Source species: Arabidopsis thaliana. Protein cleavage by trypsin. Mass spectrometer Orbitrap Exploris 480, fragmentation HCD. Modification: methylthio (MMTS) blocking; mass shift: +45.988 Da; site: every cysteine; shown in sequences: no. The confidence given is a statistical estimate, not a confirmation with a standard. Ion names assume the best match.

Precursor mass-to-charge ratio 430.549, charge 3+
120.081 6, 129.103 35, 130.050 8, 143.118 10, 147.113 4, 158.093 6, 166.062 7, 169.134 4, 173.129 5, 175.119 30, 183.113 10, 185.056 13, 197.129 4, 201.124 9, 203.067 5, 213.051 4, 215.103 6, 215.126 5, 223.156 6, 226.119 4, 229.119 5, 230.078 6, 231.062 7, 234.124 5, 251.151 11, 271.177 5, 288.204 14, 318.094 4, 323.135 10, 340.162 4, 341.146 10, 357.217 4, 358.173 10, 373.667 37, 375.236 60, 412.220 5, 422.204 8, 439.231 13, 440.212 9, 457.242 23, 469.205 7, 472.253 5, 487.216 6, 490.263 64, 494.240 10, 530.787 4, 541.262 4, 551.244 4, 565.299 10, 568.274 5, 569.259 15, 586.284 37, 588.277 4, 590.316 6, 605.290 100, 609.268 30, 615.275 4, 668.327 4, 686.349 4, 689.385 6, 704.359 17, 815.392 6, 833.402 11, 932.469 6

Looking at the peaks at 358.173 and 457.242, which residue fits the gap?
A gap of 99.069 fits valine (V), residue mass 99.068.

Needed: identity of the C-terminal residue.
The residue is arginine (R).

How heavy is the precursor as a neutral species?
Multiplying (m/z − 1.00728) by 3 gives a neutral mass of 1288.625 Da.

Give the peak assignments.
605.29 y5; 490.26 y4; 375.24 y3; 586.28 b5; 175.12 y1; 457.24 b4; 704.36 y6; 569.26 b5-NH3; 288.20 y2; 185.06 int DS-H2O; 439.23 b4-H2O; 833.40 y7; 341.15 b3-NH3; 358.17 b3; 183.11 int SL-H2O; 201.12 int SL; 440.21 b4-NH3; 231.06 int DD; 932.47 y8; 215.10 int VD; 815.39 y7-H2O; 158.09 y1-NH3; 230.08 b2; 229.12 int VE; 203.07 int DS; 472.25 y4-H2O; 271.18 y2-NH3; 173.13 int SL-CO; 568.27 b5-H2O; 340.16 b3-H2O; 686.35 y6-H2O; 530.79 y9++; 357.22 int KVE; 318.09 int DDS; 668.33 b6-NH3; 213.05 b2-NH3

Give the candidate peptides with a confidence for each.
DNKVEVDDSLR - 0.99

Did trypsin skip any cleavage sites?
The enzyme failed to cut after K3, giving a count of 1.

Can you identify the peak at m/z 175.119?
That's y1 at m/z 175.119, in other words the last residue (R), charge 1+.

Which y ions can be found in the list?
y1, y2, y3, y4, y5, y6, y7, y8 and y9.

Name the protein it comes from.
Pathogenesis-related homeodomain protein (PRH, P48785), residues 94 to 104; number of other genes with the same peptide: 3.